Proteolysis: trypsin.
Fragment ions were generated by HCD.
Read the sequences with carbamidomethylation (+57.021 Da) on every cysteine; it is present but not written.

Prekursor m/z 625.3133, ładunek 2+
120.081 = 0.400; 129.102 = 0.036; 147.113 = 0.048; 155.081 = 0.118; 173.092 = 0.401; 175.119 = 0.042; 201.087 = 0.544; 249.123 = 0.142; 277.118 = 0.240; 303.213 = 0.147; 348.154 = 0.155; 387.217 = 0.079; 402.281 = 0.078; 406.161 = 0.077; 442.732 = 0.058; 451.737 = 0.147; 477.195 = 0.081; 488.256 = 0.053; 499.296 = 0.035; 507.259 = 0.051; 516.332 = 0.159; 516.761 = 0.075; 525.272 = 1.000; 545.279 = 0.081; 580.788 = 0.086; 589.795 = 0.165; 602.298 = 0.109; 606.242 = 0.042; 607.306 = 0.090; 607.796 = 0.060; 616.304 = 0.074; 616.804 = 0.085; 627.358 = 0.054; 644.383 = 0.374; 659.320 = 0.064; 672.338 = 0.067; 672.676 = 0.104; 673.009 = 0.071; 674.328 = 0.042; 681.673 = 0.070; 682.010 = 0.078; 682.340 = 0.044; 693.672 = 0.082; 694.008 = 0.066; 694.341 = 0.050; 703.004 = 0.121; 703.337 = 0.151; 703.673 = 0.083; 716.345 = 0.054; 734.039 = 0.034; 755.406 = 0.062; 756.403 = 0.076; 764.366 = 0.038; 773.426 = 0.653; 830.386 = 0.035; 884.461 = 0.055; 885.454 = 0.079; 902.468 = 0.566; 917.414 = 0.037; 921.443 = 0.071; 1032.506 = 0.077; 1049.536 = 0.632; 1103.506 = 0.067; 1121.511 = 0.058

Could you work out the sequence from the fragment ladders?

The 2+ precursor at m/z 625.3133 corresponds to a neutral mass of 1248.612 Da.

y-ion series, C-terminus onward, starting at 19.018 (water plus a proton):
y1 147.113: +128.095 = K
y2 303.213: +156.100 = R
y3 402.281: +99.068 = V
y5 644.383: +242.102 = maybe N + Q; order not shown
y6 773.426: +129.043 = E
y7 902.468: +129.042 = E
y8 1049.536: +147.068 = F
From the end of the y ladder to the whole peptide (MH+): 200.08 = maybe A + E; order not shown

The b series goes from the N-terminus, and its starting value is a proton (1.007):
b2 201.087: +200.080 = maybe A + E; order not shown
b3 348.154: +147.067 = F
b4 477.195: +129.041 = E
b5 606.242: +129.047 = E
b ion 1103.506: +497.264 = an unread stretch
The gap from the last b ion to the whole peptide (MH+, less water) is 128.10, which corresponds to K

So far the sequence reads [gap 200.080]FEE[gap 242.102]VRK, with masses in place of the unread parts.

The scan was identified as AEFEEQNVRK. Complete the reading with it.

- AE: calculated 200.080, observed 200.080
- QN: calculated 242.102, observed 242.102
The peptide's calculated mass is 1248.610 Da.

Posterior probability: 0.99
Fragment annotation: 120.08 -> F immonium, 129.10 -> y1-H2O, 147.11 -> y1, 173.09 -> a2, 201.09 -> b2, 249.12 -> EF-CO internal, 277.12 -> EF internal, 303.21 -> y2, 348.15 -> b3, 387.22 -> y6^2, 402.28 -> y3, 406.16 -> EFE internal, 442.73 -> y7-H2O^2, 451.74 -> y7^2, 477.20 -> b4, 499.30 -> y4-NH3, 516.76 -> y8-NH3^2, 525.27 -> y8^2, 580.79 -> y9-H2O^2, 589.80 -> y9^2, 606.24 -> b5, 616.30 -> precursor-H2O^2, 616.80 -> precursor-NH3^2, 627.36 -> y5-NH3, 644.38 -> y5, 755.41 -> y6-H2O, 756.40 -> y6-NH3, 773.43 -> y6, 884.46 -> y7-H2O, 902.47 -> y7, 1032.51 -> y8-NH3, 1049.54 -> y8, 1103.51 -> b9